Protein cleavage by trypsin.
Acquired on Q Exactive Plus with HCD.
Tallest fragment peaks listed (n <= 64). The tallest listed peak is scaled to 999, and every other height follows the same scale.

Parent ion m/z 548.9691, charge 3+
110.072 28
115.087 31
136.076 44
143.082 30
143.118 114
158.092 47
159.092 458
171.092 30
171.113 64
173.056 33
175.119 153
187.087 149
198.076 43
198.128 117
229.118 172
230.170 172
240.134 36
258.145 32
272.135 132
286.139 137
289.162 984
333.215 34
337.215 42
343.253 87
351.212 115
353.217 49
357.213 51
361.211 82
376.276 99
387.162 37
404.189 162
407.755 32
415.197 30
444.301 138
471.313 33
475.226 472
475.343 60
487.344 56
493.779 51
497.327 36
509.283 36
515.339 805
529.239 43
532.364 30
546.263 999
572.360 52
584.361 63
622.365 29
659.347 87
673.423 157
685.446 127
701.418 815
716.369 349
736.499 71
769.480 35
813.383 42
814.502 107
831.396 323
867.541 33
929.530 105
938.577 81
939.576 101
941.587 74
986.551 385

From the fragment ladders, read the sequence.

A neutral mass of 1643.885 Da follows from the precursor at m/z 548.9691 with charge 3+.

y ions, from the C-terminus, starting at water plus a proton (19.018):
y1 175.119: +156.101 = R
y2 289.162: +114.043 = N
y3 404.189: +115.027 = D
y4 475.226: +71.037 = A
y5 546.263: +71.037 = A
y6 659.347: +113.084 = L/I
y7 716.369: +57.022 = G
y8 831.396: +115.027 = D
Going from the last y ion to the whole peptide (MH+): 813.50 = residues left unassigned

Reading from the N-terminal end, the b series starts at a proton (1.007):
b1 343.253: +342.246 = L/I with the terminal +229.16
b2 444.301: +101.048 = T
b3 515.339: +71.038 = A
b4 701.418: +186.079 = W
b5 814.502: +113.084 = L/I
b6 929.530: +115.028 = D
b7 986.551: +57.021 = G

The peptide (tmt)-LTAWLDGLAADNR is the match, with a theoretical mass of 1643.883 Da. These steps cannot tell L from I.

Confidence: very strong
Fragment assignments: y1 (175.119); y2 (289.162); y3 (404.189); y4 (475.226); y5 (546.263); y6 (659.347); y7 (716.369); y8 (831.396); b1 (343.253); b2 (444.301); b3 (515.339); b4 (701.418); b5 (814.502); b6 (929.530); b7 (986.551); y1-NH3 (158.092); y2-NH3 (272.135); y3-NH3 (387.162); y5-NH3 (529.239); y8-H2O (813.383); b3-H2O (497.327); a3 (487.344); a4 (673.423); internal AA-CO (115.087); internal AA (143.082); internal GL-CO (143.118); internal GL (171.113); internal DG (173.056); internal LD (229.118); internal LDG (286.139); internal WLD (415.197); imm. W (159.092); intact tag (230.170)